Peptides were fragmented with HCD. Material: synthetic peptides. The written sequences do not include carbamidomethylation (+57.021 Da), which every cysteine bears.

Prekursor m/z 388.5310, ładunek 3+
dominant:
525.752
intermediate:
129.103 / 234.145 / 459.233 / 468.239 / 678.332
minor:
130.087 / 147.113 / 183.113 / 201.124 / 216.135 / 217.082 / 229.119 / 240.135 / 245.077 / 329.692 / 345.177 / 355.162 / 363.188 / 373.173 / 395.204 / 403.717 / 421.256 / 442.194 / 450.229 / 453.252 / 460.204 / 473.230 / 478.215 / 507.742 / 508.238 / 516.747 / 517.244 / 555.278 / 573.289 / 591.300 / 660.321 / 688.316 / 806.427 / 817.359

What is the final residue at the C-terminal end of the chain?
Lysine, i.e. K.

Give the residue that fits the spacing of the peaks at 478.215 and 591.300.
Gap of 113.085 observed, consistent with residue mass 113.084 for leucine or isoleucine (L/I).

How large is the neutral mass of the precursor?
1162.571 Da, found by subtracting 1.00728 from the m/z and multiplying the difference by 3.

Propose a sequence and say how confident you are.
IDEKSLDESK
Confidence: almost certain

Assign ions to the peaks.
{"y1-H2O+": 129.103, "y1-NH3+": 130.087, "y1+": 147.113, "a2+": 201.124, "y2-H2O+": 216.135, "int. ES": 217.082, "b2+": 229.119, "y2+": 234.145, "int. DE": 245.077, "y3-H2O+": 345.177, "int. DEK-H2O": 355.162, "y3+": 363.188, "int. DEK": 373.173, "y7-NH3++": 395.204, "y7++": 403.717, "y8-H2O++": 459.233, "y4-H2O+": 460.204, "y8++": 468.239, "y4+": 478.215, "y9-H2O++": 516.747, "y9-NH3++": 517.244, "y9++": 525.752, "b5-H2O+": 555.278, "b5+": 573.289, "y5+": 591.300, "y6-H2O+": 660.321, "y6+": 678.332, "y7+": 806.427}

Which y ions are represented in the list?
y1, y2, y3, y4, y5, y6, y7, y8 and y9.

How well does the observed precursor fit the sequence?
Compared with the calculated m/z (388.5312), the error amounts to -0.5 ppm.